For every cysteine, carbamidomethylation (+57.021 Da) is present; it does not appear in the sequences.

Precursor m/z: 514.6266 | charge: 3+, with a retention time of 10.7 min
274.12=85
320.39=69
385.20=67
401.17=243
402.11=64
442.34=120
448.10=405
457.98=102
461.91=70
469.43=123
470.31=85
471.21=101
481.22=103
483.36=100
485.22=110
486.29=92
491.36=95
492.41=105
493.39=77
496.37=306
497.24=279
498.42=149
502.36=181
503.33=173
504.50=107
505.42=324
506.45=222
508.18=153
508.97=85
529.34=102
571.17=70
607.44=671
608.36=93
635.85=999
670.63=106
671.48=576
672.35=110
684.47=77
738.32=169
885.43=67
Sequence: SLKGKLEEQKPER, very strong, 99%
Modified residues: none
Elemental formula: C66H116N20O22
Precursor mass error: +0.4 ppm
Bond coverage: 6 of 12
Measured neutral mass: 1540.858 Da
Order not fixed by the main ion series: S1-L2, G4-E8, P11-E12
What each peak is:
* 401.17 = y3
* 529.34 = y4
* 607.44 = y10++
* 671.48 = y11++
* 448.10 = y11+++
* 885.43 = b8
* 571.17 = b10++
* 684.47 = b12++
* 496.37 = b5-H2O
* 402.11 = y3 13C

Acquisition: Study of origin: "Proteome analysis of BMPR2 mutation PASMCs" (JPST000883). Species: Mus musculus. Sample details: material: pulmonary artery smooth muscle cells; genotype: BMPR2 mutant, PERK conditional knockout; treatment: hypoxia. Protease for the digest: trypsin. The instrument used was Orbitrap Fusion ETD. MS2 resolution: low (0.5 m/z tolerance).